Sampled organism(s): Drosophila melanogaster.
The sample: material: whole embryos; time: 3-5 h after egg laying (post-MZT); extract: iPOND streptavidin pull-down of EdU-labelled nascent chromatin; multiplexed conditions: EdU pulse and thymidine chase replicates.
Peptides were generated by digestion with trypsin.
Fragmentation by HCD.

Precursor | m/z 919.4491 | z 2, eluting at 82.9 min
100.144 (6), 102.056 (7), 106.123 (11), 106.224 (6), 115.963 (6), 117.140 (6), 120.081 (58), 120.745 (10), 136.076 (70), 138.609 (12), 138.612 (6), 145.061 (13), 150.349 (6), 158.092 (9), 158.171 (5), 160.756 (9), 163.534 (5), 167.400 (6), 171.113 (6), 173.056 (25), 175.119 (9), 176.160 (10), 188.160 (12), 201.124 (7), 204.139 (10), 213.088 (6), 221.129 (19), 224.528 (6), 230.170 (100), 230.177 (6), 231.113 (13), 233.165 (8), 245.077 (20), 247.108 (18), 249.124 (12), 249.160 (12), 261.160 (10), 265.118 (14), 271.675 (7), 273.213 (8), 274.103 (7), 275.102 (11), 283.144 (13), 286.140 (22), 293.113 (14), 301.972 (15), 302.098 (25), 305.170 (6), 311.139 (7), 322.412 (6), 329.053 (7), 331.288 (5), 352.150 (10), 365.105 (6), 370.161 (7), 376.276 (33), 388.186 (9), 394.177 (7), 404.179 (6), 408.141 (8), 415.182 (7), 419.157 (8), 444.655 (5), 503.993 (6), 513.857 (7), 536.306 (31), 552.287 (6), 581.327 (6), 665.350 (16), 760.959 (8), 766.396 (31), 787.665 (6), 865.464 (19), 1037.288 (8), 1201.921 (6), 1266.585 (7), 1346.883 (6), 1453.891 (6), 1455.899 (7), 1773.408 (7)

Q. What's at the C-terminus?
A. That is lysine (K).

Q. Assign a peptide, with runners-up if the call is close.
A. IGDEYFTFVTEC(+57.02)K(+229.16) (confidence 99%)

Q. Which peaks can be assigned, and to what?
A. cleaved tag (230.170), immonium Y (136.076), immonium F (120.081), y1 (376.276), y4 (766.396), y2 (536.306), internal GDE (302.098), b3 (286.140), y5 (865.464), y3 (665.350), internal DEY (408.141), b4 (415.182), immonium E (102.056), b2 (171.113)